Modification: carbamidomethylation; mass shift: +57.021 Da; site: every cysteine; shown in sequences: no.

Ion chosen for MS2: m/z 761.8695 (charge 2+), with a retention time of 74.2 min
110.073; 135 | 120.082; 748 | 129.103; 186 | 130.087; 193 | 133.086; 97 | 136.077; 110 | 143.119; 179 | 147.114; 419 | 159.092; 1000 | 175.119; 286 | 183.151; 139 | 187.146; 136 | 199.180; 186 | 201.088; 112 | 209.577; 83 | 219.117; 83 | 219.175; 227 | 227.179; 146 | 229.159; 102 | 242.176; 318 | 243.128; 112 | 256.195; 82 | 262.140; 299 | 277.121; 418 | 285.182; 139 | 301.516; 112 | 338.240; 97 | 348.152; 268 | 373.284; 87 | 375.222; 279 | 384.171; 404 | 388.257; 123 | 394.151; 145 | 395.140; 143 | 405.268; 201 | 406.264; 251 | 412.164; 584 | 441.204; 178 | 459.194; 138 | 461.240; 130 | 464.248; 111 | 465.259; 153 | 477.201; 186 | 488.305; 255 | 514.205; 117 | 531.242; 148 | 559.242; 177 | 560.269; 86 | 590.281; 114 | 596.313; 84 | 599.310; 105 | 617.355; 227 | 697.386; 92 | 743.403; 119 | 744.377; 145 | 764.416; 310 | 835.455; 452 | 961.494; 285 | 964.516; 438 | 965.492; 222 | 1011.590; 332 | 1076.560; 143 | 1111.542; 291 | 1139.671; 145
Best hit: [Gln->pyro-Glu]-QNWFEAFEILDK
Confidence: very strong, 99%
Precursor error: +6.9 ppm; Intensity explained: 50%; Bonds covered: 9 of 11; Taxon: Homo sapiens
Marked peaks:
110.073; 135 [?] | 120.082; 748 [F immonium] | 129.103; 186 [y(1)-H2O] | 130.087; 193 [y(1)-NH3] | 133.086; 97 [?] | 136.077; 110 [?] | 143.119; 179 [?] | 147.114; 419 [y(1)] | 159.092; 1000 [W immonium] | 175.119; 286 [?] | 183.151; 139 [?] | 187.146; 136 [?] | 199.180; 186 [?] | 201.088; 112 [int. EA] | 209.577; 83 [?] | 219.117; 83 [?] | 219.175; 227 [?] | 227.179; 146 [?] | 229.159; 102 [?] | 242.176; 318 [?] | 243.128; 112 [?] | 256.195; 82 [?] | 262.140; 299 [y(2)] | 277.121; 418 [int. FE] | 285.182; 139 [?] | 301.516; 112 [?] | 338.240; 97 [?] | 348.152; 268 [?] | 373.284; 87 [?] | 375.222; 279 [y(3)] | 384.171; 404 [a(3)] | 388.257; 123 [?] | 394.151; 145 [b(3)-H2O] | 395.140; 143 [b(3)-NH3] | 405.268; 201 [?] | 406.264; 251 [?] | 412.164; 584 [b(3)] | 441.204; 178 [?] | 459.194; 138 [?] | 461.240; 130 [int. AFEI] | 464.248; 111 [?] | 465.259; 153 [?] | 477.201; 186 [int. EAFE] | 488.305; 255 [y(4)] | 514.205; 117 [?] | 531.242; 148 [?] | 559.242; 177 [?] | 560.269; 86 [?] | 590.281; 114 [?] | 596.313; 84 [?] | 599.310; 105 [?] | 617.355; 227 [y(5)] | 697.386; 92 [?] | 743.403; 119 [?] | 744.377; 145 [?] | 764.416; 310 [y(6)] | 835.455; 452 [y(7)] | 961.494; 285 [?] | 964.516; 438 [y(8)] | 965.492; 222 [?] | 1011.590; 332 [?] | 1076.560; 143 [?] | 1111.542; 291 [?] | 1139.671; 145 [?]

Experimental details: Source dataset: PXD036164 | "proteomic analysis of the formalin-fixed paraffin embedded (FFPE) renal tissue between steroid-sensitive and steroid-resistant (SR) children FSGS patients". The sample under study is from Homo sapiens. Sample conditions: material: kidney biopsy, formalin-fixed paraffin-embedded; clinical group: focal segmental glomerulosclerosis (children). The protein sample was treated with trypsin for digestion. Mass spectrometer Q Exactive HF, fragmentation HCD.